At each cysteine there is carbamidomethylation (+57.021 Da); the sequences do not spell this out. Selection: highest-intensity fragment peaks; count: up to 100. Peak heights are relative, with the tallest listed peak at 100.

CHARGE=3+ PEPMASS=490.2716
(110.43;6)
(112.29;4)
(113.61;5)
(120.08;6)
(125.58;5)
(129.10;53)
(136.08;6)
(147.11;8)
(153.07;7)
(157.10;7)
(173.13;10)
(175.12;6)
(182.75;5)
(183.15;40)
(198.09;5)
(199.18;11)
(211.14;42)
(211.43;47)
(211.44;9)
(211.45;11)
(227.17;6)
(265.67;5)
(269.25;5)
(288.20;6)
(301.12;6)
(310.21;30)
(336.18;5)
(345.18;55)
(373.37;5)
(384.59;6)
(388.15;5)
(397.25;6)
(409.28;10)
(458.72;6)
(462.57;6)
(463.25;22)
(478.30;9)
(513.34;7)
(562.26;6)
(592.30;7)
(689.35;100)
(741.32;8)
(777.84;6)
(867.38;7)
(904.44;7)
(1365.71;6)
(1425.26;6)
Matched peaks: {"689.35": "y7", "345.18": "y7^2", "129.10": "a2", "211.14": "PI internal", "183.15": "PI-CO internal", "310.21": "VPI internal", "463.25": "y5", "409.28": "VPIV internal", "147.11": "y1", "592.30": "y6", "157.10": "b2", "904.44": "y9"}
Possible sequences:
  GVPIVVSQPESASAK, 90%
PTMs: none
Molecular formula: C64H109N17O22
Calculated mass: 1467.7933 Da
Mass error: -0.2 ppm
Share of listed intensity explained: 59%
Protein's organism: Synechocystis sp.
Measured neutral mass: 1467.793 Da
Order not shown by the fragments: G1-V2, P3-V6, S7-Q8, S11-A14

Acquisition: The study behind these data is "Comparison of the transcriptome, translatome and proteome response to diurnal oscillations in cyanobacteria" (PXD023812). The sample under study is from Synechocystis sp. PCC 6803 substr. GT-I. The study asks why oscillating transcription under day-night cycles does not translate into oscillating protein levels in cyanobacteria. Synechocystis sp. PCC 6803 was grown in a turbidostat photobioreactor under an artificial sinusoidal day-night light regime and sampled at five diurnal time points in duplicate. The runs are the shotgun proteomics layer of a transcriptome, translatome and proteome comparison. The sample: strain: PCC 6803 substrain GT-I; material: cells; medium: BG-11; setting: turbidostat photobioreactor, artificial day-night light regime, 7% CO2. For digestion, trypsin was used. Spectra were recorded on Q Exactive HF using HCD fragmentation.